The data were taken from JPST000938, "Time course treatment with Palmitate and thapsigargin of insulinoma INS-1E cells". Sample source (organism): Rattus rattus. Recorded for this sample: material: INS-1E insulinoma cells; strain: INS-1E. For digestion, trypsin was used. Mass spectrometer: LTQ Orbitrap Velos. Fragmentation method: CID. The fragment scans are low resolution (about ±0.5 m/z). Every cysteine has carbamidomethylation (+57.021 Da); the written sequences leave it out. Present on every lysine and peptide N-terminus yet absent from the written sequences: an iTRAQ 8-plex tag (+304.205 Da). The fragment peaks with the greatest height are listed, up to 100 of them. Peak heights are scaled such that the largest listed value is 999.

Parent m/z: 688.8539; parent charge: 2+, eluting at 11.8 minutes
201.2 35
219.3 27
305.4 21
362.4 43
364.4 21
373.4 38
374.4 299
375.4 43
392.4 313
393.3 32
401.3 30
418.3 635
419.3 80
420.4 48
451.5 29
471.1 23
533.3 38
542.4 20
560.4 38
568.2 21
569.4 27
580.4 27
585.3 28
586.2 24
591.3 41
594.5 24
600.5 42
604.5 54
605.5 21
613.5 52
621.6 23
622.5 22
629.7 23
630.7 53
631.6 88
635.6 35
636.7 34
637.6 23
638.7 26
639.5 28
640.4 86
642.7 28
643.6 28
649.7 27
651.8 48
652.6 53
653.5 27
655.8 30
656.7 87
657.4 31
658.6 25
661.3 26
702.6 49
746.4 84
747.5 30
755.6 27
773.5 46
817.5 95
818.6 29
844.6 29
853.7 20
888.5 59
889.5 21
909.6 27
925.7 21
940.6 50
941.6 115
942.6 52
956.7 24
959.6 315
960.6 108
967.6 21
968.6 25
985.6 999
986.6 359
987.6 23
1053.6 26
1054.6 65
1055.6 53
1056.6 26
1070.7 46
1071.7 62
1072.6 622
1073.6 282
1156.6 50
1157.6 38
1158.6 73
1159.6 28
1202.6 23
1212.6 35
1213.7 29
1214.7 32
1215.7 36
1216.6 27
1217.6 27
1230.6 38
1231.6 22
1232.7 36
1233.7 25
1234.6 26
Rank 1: SPAAAAADGGER
Confidence: 99%
Also possible: none
PTMs: only the fixed ones
Formula: C49[13C]7H93N18[15N]O21
Calculated mass: 1375.6999 Da
Precursor mass error: -4.8 ppm
Bond coverage: 9 of 11
Neutral mass: 1375.693 Da
Stretches of unproven order: G9-E11
Peak assignments: 418.3 y4+, 533.3 y5+, 604.5 y6+, 746.4 y8+, 817.5 y9+, 888.5 y10+, 985.6 y11+, 392.4 b1+, 560.4 b3+, 631.6 b4+, 702.6 b5+, 773.5 b6+, 844.6 b7+, 959.6 b8+, 1202.6 b11+, 401.3 y4-NH3+, 967.6 y11-H2O+, 968.6 y11-NH3+, 542.4 b3-H2O+, 613.5 b4-H2O+, 755.6 b6-H2O+, 941.6 b8-H2O+, 364.4 a1+, 393.3 b1+ isotope, 419.3 y4+ isotope, 605.5 y6+ isotope, 747.5 y8+ isotope, 818.6 y9+ isotope, 889.5 y10+ isotope, 942.6 b8-H2O+ isotope, 960.6 b8+ isotope, 986.6 y11+ isotope